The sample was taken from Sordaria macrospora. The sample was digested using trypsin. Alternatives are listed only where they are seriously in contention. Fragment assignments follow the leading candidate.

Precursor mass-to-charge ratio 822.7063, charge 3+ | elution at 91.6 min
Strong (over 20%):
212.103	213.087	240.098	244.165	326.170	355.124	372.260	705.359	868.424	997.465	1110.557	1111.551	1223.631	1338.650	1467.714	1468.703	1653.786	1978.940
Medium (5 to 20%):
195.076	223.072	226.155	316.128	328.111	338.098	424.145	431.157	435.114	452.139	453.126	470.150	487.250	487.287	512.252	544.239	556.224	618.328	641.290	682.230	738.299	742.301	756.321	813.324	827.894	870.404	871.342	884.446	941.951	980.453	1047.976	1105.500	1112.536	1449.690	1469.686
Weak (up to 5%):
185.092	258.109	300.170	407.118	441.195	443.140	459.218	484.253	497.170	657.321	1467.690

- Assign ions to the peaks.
  185.092 is internal DP-CO, 213.087 is internal DP, 226.155 is y(2)-H2O, 240.098 is b(2)-H2O, 244.165 is y(2), 258.109 is b(2), 300.170 is internal LW, 316.128 is internal WE, 326.170 is internal PDL, 328.111 is internal DDP, 355.124 is b(3)-H2O, 372.260 is y(3), 431.157 is internal WED, 441.195 is internal DPDL, 443.140 is internal DDPD, 470.150 is b(4)-H2O, 487.287 is y(4), 497.170 is internal YSMD, 512.252 is internal PDLW, 544.239 is internal DLWE, 618.328 is y(5), 641.290 is internal PDLWE, 682.230 is b(6)-H2O, 705.359 is y(6), 756.321 is internal PDLWED, 813.324 is b(7), 868.424 is y(7), 997.465 is y(8), 1110.557 is y(9), 1111.551 is y(9) M+1, 1223.631 is y(10), 1338.650 is y(11), 1449.690 is y(12)-H2O, 1467.714 is y(12), 1653.786 is y(13), 1978.940 is y(16)

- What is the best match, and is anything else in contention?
  EQDDPDLWEDLLEYSMDKPK, 0.99

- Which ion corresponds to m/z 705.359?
  m/z 705.359 is assigned as y(6), that is, the last 6 residues (SMDKPK), charge 1+.

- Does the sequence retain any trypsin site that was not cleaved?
  No site was missed.

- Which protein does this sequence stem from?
  Vps41 beta-propeller domain-containing protein (SMACR_07507, A0A8S8ZB61), residues 1102 to 1121.